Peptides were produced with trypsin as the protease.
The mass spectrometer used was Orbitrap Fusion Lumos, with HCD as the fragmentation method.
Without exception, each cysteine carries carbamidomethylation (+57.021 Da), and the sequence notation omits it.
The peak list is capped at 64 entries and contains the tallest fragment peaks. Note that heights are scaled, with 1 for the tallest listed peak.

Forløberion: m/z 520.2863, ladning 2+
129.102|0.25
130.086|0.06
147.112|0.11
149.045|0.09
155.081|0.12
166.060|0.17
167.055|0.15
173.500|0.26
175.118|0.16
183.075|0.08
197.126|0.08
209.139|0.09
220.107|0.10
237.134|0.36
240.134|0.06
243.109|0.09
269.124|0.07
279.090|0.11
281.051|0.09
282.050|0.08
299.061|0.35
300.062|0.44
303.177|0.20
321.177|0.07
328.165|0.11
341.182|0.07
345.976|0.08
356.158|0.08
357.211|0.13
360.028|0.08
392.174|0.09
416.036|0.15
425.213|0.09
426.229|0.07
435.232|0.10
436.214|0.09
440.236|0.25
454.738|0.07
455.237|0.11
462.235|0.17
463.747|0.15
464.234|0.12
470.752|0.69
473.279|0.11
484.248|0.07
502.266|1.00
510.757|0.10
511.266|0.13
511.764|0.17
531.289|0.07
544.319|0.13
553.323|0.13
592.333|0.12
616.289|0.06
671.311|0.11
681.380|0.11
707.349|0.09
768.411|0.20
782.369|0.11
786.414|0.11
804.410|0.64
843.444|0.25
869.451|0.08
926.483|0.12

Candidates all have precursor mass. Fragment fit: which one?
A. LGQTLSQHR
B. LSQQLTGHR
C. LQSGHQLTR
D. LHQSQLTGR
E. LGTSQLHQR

Candidate E. Matched fragment ions of the b and y series: 6 for A, 3 for B, 3 for C, 3 for D and 10 for E.

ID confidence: 99%
Ion assignments: 440.236 [y3], 768.411 [y6], 303.177 [y2], 511.764 [prec-NH3(2+)], 175.118 [y1], 463.747 [y8(2+)], 553.323 [y4], 926.483 [y8], 455.237 [y8-NH3(2+)], 681.380 [y5], 435.232 [y7(2+)], 869.451 [y7], 454.738 [y8-H2O(2+)], 426.229 [y7-H2O(2+)], 341.182 [b4-H2O]